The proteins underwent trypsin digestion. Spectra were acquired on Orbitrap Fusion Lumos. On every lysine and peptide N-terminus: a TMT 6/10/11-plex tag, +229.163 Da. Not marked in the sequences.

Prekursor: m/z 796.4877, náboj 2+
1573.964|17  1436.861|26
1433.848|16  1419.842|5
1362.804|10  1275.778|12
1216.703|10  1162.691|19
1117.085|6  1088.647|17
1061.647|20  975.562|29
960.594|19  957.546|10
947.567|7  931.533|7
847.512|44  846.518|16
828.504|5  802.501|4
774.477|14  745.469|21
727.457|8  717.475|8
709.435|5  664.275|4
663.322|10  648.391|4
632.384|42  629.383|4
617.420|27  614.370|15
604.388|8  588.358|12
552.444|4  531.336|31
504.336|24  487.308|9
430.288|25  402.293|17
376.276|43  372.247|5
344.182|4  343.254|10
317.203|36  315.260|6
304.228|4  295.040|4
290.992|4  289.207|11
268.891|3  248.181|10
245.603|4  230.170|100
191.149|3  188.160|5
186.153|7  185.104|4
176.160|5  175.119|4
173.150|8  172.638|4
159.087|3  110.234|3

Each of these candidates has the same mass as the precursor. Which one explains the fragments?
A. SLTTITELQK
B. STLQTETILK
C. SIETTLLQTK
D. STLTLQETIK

Select A (SLTTITELQK). Per candidate, the matched b and y ions number 17 for A, 6 for B, 6 for C and 10 for D.

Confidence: very high, 99%
Peak labels:
- 230.170: whole tag
- 847.512: y5
- 376.276: y1
- 632.384: b4
- 317.203: b1
- 531.336: b3
- 975.562: b7
- 617.420: y3
- 430.288: b2
- 504.336: y2
- 745.469: b5
- 1061.647: y7
- 960.594: y6
- 1162.691: y8
- 402.293: a2
- 1088.647: b8
- 846.518: b6
- 614.370: b4-H2O
- 1275.778: y9
- 289.207: a1
- 1216.703: b9
- 957.546: b7-H2O
- 487.308: y2-NH3
- 604.388: a4
- 727.457: b5-H2O
- 717.475: a5
- 947.567: a7
- 828.504: b6-H2O
- 344.182: int. ITE
- 629.383: y9-H2O++